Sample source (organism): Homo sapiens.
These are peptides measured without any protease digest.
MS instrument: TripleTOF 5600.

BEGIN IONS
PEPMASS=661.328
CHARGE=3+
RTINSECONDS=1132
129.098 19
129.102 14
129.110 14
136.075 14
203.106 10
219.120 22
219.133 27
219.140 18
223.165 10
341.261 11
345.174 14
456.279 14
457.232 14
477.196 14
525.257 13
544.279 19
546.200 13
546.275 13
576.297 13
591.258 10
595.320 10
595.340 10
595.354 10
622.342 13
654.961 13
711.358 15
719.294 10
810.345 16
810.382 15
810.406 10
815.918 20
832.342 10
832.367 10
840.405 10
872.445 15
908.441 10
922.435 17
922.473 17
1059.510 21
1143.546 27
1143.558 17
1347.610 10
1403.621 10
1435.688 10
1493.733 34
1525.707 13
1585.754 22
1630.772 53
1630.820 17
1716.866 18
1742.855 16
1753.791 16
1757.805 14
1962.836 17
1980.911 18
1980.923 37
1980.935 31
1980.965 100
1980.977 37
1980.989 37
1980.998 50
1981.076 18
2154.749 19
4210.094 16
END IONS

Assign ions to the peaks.
b14 at 1630.77; b13 at 1493.73; b9 at 1059.51; b8 at 922.44; y7 at 810.38; b15++ at 872.45; b4 at 456.28; imm. Y at 136.08; y5 at 546.28; b3 at 341.26

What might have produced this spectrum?
KVLDYDTSHIYTGHIYG
Certainty: 99%
Could also be: none